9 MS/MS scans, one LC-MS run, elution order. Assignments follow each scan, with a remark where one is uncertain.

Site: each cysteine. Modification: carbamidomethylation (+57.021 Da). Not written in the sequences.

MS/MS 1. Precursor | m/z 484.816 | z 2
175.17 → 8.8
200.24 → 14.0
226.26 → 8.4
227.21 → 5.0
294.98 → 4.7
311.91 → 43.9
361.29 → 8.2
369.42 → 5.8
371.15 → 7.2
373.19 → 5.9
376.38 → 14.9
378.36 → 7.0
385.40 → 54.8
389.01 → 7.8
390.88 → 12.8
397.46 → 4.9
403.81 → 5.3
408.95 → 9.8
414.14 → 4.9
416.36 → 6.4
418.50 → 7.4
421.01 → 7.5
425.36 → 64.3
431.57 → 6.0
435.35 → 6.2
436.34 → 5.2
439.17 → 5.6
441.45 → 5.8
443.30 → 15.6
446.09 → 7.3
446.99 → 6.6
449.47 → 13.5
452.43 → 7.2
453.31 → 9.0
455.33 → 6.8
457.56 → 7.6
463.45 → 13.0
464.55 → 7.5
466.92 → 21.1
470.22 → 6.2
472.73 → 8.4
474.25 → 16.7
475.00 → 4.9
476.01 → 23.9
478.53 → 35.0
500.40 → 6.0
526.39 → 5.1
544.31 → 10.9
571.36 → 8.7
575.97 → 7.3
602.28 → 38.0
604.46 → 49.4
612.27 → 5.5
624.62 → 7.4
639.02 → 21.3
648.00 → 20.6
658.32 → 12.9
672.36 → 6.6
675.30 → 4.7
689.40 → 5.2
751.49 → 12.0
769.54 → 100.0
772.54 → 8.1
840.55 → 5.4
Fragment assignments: 443.30: y(4), 544.31: y(5) +T, 769.54: y(7) +PK, 385.40: y(7) 2+, 449.47: y(8) 2+ +K, 200.24: b(2) +AK, 425.36: b(4) +PK, 751.49: b(7) +TPK, 376.38: b(7) 2+ or y(7)-H2O 2+, 476.01: parent-H2O 2+
Leading candidate: AKPKTPKAK (confidence 95%)
Bond coverage: 5 of 8
Residues whose order the peaks leave open: P3-K4, P6-K7, A8-K9

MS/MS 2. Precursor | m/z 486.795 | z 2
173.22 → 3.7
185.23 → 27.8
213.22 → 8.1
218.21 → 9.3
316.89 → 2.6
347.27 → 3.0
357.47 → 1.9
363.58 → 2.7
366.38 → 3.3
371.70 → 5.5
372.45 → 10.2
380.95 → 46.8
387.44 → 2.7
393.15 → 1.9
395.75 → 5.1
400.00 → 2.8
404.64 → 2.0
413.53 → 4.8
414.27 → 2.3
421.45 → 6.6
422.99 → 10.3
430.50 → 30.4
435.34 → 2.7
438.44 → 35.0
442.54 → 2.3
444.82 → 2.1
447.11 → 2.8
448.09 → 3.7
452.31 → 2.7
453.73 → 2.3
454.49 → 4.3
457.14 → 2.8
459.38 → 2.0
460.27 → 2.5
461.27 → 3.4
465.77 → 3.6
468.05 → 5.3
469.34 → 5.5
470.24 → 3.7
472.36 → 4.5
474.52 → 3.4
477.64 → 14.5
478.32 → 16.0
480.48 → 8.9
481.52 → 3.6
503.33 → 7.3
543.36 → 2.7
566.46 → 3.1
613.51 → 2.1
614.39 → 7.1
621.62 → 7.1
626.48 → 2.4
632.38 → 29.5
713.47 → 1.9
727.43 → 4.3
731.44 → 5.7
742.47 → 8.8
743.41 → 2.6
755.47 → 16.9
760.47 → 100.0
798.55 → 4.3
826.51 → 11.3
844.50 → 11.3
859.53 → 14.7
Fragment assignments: 218.21: y(2) +AK, 347.27: y(3) +E, 503.33: y(4) +R, 632.38: y(5) +E, 760.47: y(6) +K, 380.95: y(6) 2+, 859.53: y(7) +V, 430.50: y(7) 2+, 213.22: b(2) +LV, 626.48: b(5) +KER, 755.47: b(6) +E, 826.51: b(7) +A, 614.39: y(5)-H2O, 742.47: y(6)-H2O, 452.31: b(4)-H2O, 185.23: a(2), 798.55: a(7), 477.64: parent-H2O 2+
Leading candidate: LVKEREAK (confidence 95%)
Bond coverage: 7 of 7
Residues whose order the peaks leave open: none

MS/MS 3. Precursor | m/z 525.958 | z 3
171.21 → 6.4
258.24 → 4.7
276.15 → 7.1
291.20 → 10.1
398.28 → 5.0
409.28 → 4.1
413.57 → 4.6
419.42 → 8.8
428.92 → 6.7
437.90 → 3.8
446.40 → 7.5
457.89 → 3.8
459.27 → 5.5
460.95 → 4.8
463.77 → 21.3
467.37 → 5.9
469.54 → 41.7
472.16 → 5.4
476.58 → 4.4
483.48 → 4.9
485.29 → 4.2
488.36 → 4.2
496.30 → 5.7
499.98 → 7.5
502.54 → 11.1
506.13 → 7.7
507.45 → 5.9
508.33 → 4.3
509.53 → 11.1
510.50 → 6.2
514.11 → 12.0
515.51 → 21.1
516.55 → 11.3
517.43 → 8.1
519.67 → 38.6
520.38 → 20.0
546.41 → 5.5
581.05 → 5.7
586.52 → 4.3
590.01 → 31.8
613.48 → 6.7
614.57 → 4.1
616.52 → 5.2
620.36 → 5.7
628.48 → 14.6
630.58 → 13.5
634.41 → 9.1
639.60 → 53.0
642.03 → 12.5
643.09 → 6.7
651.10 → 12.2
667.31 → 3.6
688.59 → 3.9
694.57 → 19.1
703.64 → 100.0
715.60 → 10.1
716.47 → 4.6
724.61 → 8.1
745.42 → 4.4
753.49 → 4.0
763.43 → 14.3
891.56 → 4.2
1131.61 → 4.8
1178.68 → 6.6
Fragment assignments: no assignments
Leading candidate: unassigned

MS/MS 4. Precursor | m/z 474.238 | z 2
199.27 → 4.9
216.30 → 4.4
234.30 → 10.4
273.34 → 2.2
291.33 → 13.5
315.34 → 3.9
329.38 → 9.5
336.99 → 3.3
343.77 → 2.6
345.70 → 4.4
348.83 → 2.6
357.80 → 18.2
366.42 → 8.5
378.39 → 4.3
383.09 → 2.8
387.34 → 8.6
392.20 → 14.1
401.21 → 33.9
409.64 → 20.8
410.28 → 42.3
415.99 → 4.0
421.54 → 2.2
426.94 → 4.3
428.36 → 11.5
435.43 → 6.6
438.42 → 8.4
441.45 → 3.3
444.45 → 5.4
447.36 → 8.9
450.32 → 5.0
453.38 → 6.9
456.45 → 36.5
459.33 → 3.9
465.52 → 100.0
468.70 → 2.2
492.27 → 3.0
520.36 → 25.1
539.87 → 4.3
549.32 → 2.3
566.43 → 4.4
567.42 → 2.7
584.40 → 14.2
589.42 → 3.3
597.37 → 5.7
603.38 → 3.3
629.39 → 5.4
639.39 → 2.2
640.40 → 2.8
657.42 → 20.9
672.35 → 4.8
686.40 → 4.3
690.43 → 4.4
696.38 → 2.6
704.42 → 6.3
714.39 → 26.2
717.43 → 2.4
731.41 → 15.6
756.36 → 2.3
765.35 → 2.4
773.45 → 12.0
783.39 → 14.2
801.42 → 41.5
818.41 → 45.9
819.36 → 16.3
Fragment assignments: no assignments
Leading candidate: not identified

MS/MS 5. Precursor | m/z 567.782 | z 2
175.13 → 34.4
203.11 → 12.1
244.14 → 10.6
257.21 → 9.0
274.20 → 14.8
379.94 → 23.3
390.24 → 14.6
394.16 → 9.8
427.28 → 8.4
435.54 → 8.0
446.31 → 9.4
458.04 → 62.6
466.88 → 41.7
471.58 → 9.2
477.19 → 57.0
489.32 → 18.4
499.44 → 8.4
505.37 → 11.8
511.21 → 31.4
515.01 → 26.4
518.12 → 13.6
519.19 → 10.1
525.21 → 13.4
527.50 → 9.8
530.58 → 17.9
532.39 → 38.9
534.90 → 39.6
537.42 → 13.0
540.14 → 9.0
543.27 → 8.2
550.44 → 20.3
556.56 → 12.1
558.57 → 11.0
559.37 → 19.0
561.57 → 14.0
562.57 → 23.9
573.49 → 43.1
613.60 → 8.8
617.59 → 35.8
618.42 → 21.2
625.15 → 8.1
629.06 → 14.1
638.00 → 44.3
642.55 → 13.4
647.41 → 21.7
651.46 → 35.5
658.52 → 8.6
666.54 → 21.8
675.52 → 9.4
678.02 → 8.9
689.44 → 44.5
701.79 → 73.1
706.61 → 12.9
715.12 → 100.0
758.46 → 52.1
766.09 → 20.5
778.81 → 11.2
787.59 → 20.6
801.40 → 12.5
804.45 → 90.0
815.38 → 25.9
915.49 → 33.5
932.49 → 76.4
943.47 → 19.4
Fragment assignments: 390.24: y(3) +SKR, 489.32: y(4) +V, 618.42: y(5) +E, 689.44: y(6) +A, 804.45: y(7) +D, 932.49: y(8) +Q, 466.88: y(8) 2+, 532.39: y(9) 2+ +M, 203.11: b(2) +AM, 446.31: b(4) +QD, 815.38: b(8)-NH3, 943.47: b(9)-NH3, 175.13: y(1) or a(2)
Leading candidate: AMQDAEVSKR (confidence 99%)
Bond coverage: 7 of 9
Residues whose order the peaks leave open: S8-R10

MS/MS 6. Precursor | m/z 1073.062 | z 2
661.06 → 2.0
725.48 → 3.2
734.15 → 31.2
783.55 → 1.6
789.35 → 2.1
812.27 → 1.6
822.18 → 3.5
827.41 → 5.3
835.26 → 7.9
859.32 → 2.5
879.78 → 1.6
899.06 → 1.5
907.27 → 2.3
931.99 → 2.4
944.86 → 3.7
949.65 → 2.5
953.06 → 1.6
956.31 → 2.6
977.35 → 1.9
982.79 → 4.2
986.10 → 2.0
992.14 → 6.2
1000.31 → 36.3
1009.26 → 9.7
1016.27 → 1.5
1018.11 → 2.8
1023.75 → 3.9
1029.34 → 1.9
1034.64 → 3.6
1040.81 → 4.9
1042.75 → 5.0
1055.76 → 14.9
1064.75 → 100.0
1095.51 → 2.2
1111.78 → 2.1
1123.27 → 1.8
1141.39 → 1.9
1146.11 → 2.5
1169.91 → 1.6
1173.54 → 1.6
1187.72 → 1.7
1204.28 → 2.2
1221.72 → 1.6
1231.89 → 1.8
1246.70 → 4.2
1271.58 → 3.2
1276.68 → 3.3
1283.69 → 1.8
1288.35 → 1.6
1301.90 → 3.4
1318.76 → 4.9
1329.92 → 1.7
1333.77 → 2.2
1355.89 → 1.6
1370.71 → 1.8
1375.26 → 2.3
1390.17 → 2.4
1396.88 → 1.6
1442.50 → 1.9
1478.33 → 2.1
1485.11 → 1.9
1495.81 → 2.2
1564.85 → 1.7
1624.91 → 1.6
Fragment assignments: no assignments
Leading candidate: none found

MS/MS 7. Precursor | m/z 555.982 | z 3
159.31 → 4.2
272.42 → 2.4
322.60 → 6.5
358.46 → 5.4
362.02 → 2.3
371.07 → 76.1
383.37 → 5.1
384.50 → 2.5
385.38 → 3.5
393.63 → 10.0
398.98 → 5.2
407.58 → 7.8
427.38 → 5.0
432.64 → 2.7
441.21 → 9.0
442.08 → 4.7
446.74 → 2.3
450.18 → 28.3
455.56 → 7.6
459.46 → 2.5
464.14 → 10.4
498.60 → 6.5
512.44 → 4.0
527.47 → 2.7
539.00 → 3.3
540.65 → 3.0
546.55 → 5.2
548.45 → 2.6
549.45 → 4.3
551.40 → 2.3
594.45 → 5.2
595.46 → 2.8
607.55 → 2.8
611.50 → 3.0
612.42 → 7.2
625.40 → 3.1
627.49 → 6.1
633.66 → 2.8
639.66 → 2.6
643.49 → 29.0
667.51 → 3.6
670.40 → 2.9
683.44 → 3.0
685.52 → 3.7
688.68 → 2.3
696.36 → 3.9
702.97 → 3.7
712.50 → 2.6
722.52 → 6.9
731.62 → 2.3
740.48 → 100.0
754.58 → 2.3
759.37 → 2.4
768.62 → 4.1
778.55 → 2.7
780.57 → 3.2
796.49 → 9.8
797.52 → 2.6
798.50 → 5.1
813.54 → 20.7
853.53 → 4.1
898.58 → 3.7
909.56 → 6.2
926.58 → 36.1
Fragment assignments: 740.48: y(7), 371.07: y(7) 2+, 853.53: y(8) +L, 427.38: y(8) 2+, 512.44: y(10) 2+ +GL, 643.49: b(5), 813.54: b(7) +GL, 926.58: b(8) +L, 464.14: b(8) 2+, 441.21: y(4)-H2O, 625.40: b(5)-H2O, 796.49: b(7)-NH3, 797.52: b(7)-NH3 isotope
Leading candidate: (ac)-PLSFRGLLGHSRAGR (confidence 65%)

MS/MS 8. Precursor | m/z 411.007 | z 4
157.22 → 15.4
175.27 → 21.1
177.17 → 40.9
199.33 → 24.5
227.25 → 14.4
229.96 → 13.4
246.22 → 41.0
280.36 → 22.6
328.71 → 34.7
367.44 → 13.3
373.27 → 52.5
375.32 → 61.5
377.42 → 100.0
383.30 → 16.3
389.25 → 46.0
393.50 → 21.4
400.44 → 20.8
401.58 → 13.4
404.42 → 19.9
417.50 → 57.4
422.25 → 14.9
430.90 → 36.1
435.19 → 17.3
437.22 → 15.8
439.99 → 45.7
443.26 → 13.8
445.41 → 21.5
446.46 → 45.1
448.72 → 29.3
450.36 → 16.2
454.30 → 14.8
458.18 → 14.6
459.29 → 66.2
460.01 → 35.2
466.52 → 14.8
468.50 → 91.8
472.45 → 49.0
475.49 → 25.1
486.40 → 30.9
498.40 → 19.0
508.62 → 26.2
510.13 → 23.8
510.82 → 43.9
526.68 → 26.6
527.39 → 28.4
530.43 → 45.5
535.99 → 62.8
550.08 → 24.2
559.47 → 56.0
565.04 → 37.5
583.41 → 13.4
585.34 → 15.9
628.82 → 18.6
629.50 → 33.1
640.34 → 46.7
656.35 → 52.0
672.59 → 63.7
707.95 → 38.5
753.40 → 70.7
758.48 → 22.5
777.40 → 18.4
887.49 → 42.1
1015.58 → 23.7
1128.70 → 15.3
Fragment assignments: no assignments
Leading candidate: unassigned

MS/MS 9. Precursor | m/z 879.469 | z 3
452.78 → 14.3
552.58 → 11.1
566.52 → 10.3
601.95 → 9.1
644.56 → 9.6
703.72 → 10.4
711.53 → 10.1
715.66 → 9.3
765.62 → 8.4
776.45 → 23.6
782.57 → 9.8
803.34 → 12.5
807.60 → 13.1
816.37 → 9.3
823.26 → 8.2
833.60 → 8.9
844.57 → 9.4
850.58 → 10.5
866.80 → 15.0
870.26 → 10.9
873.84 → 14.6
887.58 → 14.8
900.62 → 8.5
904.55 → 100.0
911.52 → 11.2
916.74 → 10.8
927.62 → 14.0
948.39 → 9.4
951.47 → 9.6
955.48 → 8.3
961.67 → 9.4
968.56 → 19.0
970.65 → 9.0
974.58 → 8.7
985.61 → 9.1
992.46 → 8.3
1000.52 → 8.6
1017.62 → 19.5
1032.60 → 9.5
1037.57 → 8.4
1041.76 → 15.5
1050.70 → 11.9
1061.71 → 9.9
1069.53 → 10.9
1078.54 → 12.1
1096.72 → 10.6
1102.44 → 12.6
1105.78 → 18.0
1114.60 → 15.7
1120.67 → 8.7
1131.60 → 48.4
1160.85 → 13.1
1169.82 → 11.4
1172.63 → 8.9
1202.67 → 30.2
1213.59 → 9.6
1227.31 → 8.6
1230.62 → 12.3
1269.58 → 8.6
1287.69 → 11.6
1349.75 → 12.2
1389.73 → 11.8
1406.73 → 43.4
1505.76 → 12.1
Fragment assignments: no assignments
Leading candidate: no confident match

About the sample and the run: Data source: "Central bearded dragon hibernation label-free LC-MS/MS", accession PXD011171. Sample origin: Pogona vitticeps. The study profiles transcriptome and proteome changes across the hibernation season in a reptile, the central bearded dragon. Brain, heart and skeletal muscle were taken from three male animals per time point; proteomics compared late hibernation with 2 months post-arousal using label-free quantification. Protein cleavage by trypsin. The mass spectrometer used for acquisition was Orbitrap Fusion Lumos. Fragments were measured at unit resolution, so match them within 0.5 m/z.